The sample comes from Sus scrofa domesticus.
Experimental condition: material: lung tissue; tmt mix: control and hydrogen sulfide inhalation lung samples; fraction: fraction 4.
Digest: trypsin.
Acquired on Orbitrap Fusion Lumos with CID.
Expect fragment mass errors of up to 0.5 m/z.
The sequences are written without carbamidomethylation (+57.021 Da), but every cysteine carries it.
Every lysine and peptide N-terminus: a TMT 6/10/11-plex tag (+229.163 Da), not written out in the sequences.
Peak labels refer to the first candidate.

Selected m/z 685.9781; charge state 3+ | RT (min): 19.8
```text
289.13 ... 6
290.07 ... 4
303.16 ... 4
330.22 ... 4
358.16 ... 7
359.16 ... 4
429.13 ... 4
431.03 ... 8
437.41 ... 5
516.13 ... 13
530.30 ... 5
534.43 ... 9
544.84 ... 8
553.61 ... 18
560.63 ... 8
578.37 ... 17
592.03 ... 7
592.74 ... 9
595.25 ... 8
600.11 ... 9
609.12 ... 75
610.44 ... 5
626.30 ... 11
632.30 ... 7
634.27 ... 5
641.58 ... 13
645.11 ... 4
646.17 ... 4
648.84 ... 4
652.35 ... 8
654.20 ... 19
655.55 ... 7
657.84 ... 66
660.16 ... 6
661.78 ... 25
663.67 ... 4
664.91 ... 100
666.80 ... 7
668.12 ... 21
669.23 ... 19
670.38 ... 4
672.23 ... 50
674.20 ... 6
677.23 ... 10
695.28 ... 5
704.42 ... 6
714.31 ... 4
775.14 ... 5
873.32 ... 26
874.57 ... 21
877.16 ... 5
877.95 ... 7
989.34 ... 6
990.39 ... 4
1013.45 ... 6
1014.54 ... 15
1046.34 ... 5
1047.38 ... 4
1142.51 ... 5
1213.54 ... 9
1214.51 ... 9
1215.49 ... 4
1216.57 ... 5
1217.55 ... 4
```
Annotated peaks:
303.16  y2
437.41  y7²⁺
534.43  y9²⁺
560.63  y4
592.03  y10²⁺
592.74  b9²⁺
641.58  y11²⁺
873.32  y7
874.57  b6
Potential peptides:
* AM[Oxidation]PDDVDGHPDTQEQR | 0.80
* AMP[Oxidation]DDVDGHPDTQEQR | 0.20
Precursor neutral mass: 2054.912 Da